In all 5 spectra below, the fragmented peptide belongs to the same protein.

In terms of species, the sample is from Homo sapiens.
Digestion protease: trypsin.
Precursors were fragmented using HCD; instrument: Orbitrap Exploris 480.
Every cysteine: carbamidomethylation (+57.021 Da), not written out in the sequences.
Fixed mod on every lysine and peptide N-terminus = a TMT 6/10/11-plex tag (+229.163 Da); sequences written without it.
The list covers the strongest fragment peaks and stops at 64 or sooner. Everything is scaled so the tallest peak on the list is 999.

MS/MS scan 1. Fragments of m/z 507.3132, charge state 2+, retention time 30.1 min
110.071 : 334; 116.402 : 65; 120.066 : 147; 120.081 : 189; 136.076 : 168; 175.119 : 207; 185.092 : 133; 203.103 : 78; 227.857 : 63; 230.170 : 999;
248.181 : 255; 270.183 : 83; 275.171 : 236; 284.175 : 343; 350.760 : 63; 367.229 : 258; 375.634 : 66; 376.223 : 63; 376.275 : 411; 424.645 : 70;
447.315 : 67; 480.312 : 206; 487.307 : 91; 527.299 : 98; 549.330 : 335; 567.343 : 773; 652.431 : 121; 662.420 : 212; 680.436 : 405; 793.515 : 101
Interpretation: HLSLLTT (firm)
Marked peaks:
| m/z | ion |
|---|---|
| 120.066 | y1 |
| 367.229 | b1 |
| 480.312 | b2 |
| 567.343 | b3 |
| 680.436 | b4 |
| 793.515 | b5 |
| 203.103 | y2-H2O |
| 549.330 | b3-H2O |
| 662.420 | b4-H2O |
| 652.431 | a4 |
| 110.071 | imm. H |
| 230.170 | tag ion |

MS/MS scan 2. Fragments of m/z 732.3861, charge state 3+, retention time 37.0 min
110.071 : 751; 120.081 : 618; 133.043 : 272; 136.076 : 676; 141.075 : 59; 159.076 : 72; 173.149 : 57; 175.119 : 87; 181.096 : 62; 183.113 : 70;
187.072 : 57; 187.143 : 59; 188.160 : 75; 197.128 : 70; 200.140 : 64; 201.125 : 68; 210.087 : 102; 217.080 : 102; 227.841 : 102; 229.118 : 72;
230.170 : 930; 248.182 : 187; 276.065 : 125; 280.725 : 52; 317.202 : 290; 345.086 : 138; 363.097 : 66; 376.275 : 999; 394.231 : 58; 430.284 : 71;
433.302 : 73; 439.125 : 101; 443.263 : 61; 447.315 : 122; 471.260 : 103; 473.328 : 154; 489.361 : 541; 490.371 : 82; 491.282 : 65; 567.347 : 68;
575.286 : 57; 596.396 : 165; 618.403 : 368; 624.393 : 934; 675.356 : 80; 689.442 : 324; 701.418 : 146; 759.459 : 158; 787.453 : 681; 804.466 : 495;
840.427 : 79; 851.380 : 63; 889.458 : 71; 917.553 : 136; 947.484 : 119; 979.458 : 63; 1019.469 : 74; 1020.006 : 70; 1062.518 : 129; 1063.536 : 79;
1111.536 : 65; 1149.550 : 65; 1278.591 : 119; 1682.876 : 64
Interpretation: SPPLYCDSEIDAELK (good)
Marked peaks:
| m/z | ion |
|---|---|
| 376.275 | y1 |
| 489.361 | y2 |
| 618.403 | y3 |
| 689.442 | y4 |
| 804.466 | y5 |
| 917.553 | y6 |
| 317.202 | b1 |
| 624.393 | b4 |
| 787.453 | b5 |
| 947.484 | b6 |
| 1062.518 | b7 |
| 1149.550 | b8 |
| 1278.591 | b9 |
| 394.231 | y5-NH3++ |
| 596.396 | a4 |
| 759.459 | a5 |
| 159.076 | int. DA-CO |
| 187.072 | int. DA |
| 201.125 | int. ID-CO |
| 229.118 | int. ID |
| 276.065 | int. CD |
| 345.086 | int. CDS-H2O |
| 363.097 | int. CDS |
| 471.260 | int. PPLY |
| 133.043 | imm. C(cam) |
| 136.076 | imm. Y |
| 230.170 | tag ion |

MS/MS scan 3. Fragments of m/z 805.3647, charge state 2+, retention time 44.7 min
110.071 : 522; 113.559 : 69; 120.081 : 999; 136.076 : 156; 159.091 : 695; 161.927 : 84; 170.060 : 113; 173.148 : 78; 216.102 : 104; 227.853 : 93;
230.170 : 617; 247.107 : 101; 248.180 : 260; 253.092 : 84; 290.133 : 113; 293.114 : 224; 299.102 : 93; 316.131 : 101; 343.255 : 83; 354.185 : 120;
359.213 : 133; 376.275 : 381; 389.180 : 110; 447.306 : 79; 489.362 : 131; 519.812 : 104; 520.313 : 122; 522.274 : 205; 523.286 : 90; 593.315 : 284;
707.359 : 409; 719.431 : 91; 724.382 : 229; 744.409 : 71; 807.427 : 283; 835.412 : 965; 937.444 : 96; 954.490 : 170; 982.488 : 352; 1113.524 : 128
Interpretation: EYANQFMWEY (firm)
Marked peaks:
| m/z | ion |
|---|---|
| 359.213 | b1 |
| 522.274 | b2 |
| 593.315 | b3 |
| 707.359 | b4 |
| 835.412 | b5 |
| 982.488 | b6 |
| 1113.524 | b7 |
| 293.114 | y2-H2O |
| 807.427 | a5 |
| 954.490 | a6 |
| 316.131 | int. WE |
| 120.081 | imm. F |
| 136.076 | imm. Y |
| 159.091 | imm. W |
| 230.170 | tag ion |

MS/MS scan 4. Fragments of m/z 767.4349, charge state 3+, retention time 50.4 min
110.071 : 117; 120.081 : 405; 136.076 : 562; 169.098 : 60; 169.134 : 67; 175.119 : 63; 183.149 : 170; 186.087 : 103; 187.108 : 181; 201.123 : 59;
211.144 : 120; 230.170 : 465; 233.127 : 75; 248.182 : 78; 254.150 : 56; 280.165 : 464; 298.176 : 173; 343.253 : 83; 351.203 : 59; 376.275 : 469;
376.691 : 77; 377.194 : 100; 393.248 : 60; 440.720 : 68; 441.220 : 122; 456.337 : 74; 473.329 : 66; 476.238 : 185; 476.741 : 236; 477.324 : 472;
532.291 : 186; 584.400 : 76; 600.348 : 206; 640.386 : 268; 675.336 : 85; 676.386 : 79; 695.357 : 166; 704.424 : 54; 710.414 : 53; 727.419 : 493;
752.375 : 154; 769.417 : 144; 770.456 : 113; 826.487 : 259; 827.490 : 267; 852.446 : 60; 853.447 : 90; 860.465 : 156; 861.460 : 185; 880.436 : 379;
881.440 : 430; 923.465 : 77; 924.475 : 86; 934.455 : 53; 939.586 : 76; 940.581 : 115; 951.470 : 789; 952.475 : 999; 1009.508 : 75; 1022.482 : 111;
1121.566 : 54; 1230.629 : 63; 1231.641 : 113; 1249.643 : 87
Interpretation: STNYGQAPLSLLVSYTK (firm)
Marked peaks:
| m/z | ion |
|---|---|
| 376.275 | y1 |
| 477.324 | y2 |
| 640.386 | y3 |
| 727.419 | y4 |
| 826.487 | y5 |
| 532.291 | b3 |
| 695.357 | b4 |
| 752.375 | b5 |
| 880.436 | b6 |
| 951.470 | b7 |
| 934.455 | b7-NH3 |
| 1230.629 | b10-H2O |
| 852.446 | a6 |
| 280.165 | int. PLS-H2O |
| 298.176 | int. PLS |
| 136.076 | imm. Y |
| 230.170 | tag ion |
| 827.490 | y5 13C |

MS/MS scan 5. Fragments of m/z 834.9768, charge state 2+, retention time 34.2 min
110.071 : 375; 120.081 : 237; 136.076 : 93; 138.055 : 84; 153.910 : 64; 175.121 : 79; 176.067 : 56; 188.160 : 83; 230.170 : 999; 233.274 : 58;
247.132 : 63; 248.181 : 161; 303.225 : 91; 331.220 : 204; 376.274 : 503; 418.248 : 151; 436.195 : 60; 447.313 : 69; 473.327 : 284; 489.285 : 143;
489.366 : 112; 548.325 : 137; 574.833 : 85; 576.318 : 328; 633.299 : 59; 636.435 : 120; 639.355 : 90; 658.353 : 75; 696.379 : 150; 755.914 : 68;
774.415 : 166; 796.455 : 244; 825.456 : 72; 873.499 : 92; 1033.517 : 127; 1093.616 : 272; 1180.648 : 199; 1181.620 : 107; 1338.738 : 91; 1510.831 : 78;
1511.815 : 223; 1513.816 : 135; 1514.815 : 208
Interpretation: TSASPTVCFLK (firm)
Marked peaks:
| m/z | ion |
|---|---|
| 376.274 | y1 |
| 489.366 | y2 |
| 636.435 | y3 |
| 796.455 | y4 |
| 1093.616 | y7 |
| 1180.648 | y8 |
| 1338.738 | y10 |
| 331.220 | b1 |
| 418.248 | b2 |
| 489.285 | b3 |
| 576.318 | b4 |
| 774.415 | b6 |
| 873.499 | b7 |
| 1033.517 | b8 |
| 303.225 | a1 |
| 548.325 | a4 |
| 120.081 | imm. F |
| 230.170 | tag ion |

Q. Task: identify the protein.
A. Vitamin D-binding protein (GC, P02774).

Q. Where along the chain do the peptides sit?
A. EYANQFMWEY (154-163), STNYGQAPLSLLVSYTK (164-180), TSASPTVCFLK (191-201), HLSLLTT (208-214), SPPLYCDSEIDAELK (457-471).

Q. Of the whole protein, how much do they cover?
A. Out of 474 residues, 60; that is 13%.